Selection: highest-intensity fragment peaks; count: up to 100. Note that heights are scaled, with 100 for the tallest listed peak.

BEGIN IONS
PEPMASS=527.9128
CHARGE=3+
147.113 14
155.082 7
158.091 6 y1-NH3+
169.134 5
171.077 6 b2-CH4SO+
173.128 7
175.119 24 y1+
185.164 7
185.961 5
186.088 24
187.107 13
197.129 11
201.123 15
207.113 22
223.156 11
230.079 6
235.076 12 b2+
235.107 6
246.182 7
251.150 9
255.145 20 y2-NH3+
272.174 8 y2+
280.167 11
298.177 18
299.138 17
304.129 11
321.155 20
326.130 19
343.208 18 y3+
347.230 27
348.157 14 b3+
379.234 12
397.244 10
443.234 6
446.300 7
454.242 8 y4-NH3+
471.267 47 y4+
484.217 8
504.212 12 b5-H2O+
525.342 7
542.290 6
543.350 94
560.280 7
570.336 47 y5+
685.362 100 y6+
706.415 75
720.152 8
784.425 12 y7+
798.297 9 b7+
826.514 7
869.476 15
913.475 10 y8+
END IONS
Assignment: M[Oxidation]SLSSM[Oxidation]EVDVQAPR 99%
PTMs: oxidation on M1 and oxidation on M6
Elemental formula: C63H108N18O25S2
Calculated monoisotopic mass: 1580.7174 Da
Precursor error: -0.6 ppm
Matched intensity: 39%
Source protein: Protein AHNAK2 (AHNAK2, Q8IVF2)
Protein's organism: Homo sapiens
Observed mass: 1580.717 Da

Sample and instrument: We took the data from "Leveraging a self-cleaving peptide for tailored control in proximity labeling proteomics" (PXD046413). Sample: Homo sapiens. Experimental condition: material: cells; extract: streptavidin pull-down of biotinylated proteins. The peptides result from digestion with trypsin. Data acquired on Q Exactive HF. Charge deconvolution was applied to those fragments whose charge was readable.